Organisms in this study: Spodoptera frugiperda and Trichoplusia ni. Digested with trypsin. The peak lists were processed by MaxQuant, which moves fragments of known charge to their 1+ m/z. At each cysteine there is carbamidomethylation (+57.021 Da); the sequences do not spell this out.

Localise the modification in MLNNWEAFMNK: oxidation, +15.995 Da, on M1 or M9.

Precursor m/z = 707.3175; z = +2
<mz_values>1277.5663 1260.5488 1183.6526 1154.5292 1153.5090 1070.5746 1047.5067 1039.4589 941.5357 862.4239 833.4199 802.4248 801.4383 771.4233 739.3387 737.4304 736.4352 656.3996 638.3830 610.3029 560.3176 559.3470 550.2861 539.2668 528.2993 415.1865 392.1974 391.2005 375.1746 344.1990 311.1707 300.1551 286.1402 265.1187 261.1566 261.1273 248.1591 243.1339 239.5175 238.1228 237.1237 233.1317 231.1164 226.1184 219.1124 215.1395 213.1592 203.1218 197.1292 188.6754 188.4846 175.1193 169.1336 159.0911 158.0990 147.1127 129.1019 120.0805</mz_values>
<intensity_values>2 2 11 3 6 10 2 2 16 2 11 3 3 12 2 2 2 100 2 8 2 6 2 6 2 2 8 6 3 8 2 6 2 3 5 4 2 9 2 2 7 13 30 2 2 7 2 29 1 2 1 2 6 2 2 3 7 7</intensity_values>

Placement on M1 fits y3 at 392.1974, y4 at 539.2668 and y5 at 610.3029; placement on M9 does not. Result: site M1, M(+15.99)LNNWEAFMNK.

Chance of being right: 99%
Ions assigned:
| m/z | ion |
|---|---|
| 147.1127 | y1 |
| 261.1566 | y2 |
| 392.1974 | y3 |
| 539.2668 | y4 |
| 610.3029 | y5 |
| 739.3387 | y6 |
| 1039.4589 | y8 |
| 1153.5090 | y9 |
| 261.1273 | b2 |
| 375.1746 | b3 |
| 129.1019 | y1-H2O |
| 197.1292 | b2-CH4SO |
| 311.1707 | b3-CH4SO |
| 233.1317 | a2 |
| 120.0805 | immonium F |
| 159.0911 | immonium W |